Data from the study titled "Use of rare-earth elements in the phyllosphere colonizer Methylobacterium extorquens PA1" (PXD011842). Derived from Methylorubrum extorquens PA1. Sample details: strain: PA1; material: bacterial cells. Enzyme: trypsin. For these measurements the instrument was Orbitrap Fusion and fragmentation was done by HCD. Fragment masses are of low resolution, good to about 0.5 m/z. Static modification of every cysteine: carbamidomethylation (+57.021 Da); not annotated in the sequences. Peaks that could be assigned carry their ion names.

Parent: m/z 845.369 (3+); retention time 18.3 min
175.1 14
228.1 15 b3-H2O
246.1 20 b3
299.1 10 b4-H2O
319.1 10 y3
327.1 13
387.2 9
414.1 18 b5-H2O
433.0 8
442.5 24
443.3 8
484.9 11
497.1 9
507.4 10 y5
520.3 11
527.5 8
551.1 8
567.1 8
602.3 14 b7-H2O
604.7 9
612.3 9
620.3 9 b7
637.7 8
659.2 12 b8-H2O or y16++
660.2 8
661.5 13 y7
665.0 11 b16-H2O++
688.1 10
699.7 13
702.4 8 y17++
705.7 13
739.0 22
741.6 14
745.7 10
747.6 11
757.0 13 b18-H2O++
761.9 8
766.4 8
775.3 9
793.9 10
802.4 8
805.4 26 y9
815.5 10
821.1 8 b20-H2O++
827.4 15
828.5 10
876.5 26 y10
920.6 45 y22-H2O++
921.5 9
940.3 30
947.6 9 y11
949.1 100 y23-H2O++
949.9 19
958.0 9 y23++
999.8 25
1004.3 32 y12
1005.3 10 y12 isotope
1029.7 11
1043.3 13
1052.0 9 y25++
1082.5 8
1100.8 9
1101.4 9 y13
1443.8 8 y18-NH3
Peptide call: SGTADSTGPNDAGSGASPGAAGSGPTSGDK
Match probability: 99%
Could also be: none close
Molecular formula: C98H156N32O47
Theoretical neutral mass: 2533.0801 Da
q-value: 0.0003
Protein match: Lipoprotein (BK022_19485, A0A1S1P2C3)
Residues: 32-61
Measured neutral mass: 2533.085 Da